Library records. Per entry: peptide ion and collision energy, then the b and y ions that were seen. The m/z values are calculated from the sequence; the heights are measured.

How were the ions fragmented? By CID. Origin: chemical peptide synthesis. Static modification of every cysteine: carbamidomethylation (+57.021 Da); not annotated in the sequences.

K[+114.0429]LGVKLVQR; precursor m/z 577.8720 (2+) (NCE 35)
175.119 70 y1+
256.663 10 b4++
258.169 20 y4++
303.178 90 y2+
320.711 10 b5++
322.216 30 y5++
356.229 250 b2+
371.750 40 y6++
377.253 10 b6++
400.261 70 y7++
402.246 150 y3+
413.251 110 b3+
426.787 50 b7++
456.803 110 y8++
490.816 120 b8++
512.319 330 b4+
515.330 420 y4+
640.414 70 b5+
643.425 509 y5+
742.493 140 y6+
753.498 60 b6+
799.515 999 y7+
852.567 90 b7+
912.599 120 y8+
980.625 80 b8+

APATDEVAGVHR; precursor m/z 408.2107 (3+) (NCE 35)
156.593 17 y2++
169.097 69 b2+
175.119 52 y1+
206.127 17 y3++
234.638 52 y4++
240.134 34 b3+
270.156 138 y5++
312.178 86 y2+
319.690 69 y6++
341.182 34 b4+
441.725 121 y8++
456.209 86 b5+
468.268 310 y4+
492.249 310 y9++
524.757 69 b11++
527.767 999 y10++
539.305 189 y5+
576.294 241 y11++
585.251 103 b6+
684.320 69 b7+

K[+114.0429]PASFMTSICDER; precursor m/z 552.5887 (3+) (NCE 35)
175.119 20 y1+
290.113 50 y4++
304.162 280 y2+
340.198 10 b2+
346.655 90 y5++
388.692 60 b6++
390.171 140 y6++
411.235 20 b3+
419.188 140 y3+
439.215 130 b7++
440.695 280 y7++
482.731 170 b8++
498.267 30 b4+
506.215 50 y8++
539.273 350 b9++
579.219 999 y4+
579.750 220 y9++
619.289 80 b10++
645.336 80 b5+
658.784 30 y11++
676.802 130 b11++
692.303 250 y5+
707.310 20 y12++
741.324 30 b12++
776.376 150 b6+
779.335 210 y6+
877.424 110 b7+
880.383 110 y7+
964.456 40 b8+
1077.540 20 b9+